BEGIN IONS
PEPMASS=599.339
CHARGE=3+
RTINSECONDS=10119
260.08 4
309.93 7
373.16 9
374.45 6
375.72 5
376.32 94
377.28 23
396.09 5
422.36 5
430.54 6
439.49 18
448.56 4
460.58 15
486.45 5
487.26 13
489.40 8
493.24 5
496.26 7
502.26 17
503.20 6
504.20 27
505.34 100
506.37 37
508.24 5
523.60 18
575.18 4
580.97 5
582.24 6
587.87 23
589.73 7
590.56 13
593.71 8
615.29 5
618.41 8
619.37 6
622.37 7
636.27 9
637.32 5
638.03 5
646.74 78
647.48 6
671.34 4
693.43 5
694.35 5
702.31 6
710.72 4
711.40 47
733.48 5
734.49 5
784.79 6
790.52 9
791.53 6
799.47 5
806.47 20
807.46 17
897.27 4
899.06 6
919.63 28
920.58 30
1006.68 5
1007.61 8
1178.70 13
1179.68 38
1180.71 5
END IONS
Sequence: NPPLAEALLSGDLEK[TMT6plex], confident
Mods: a TMT 6/10/11-plex tag on K15; Molecular formula: C77[13C]4H135N18[15N]O26; Calculated monoisotopic mass: 1794.9930 Da; Protein: Protein DDI1 homolog 2 (DDI2, Q5TDH0); Precursor neutral mass: 1794.995 Da; Order not fixed by the main ion series: N1-L4
Marked peaks: 376.32 y1, 377.28 y1+i, 422.36 b4, 439.49 y6^2, 460.58 b9^2, 493.24 b5, 504.20 b10^2, 505.34 y2, 506.37 y2+i, 523.60 b11-H2O^2, 587.87 y9^2, 618.41 y3, 622.37 b6, 646.74 b13^2, 693.43 b7, 733.48 y4, 790.52 y5, 806.47 b8, 919.63 b9, 1006.68 b10, 1178.70 b12

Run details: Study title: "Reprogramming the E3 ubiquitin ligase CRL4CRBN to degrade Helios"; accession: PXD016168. The specimen is from Homo sapiens. Experimental condition: run type: fraction series; strain: Jurkat; material: cells; health: T-cell acute lymphoblastic leukemia cell line; time: 4 hours; tmt channels: vehicle (DMSO) x3, ALV1 1 µM, ALV2 1 µM; fraction: 23. Enzymatic digestion was performed using trypsin. Acquired on Orbitrap Fusion Lumos with CID. Fragment m/z values are accurate only to about 0.5.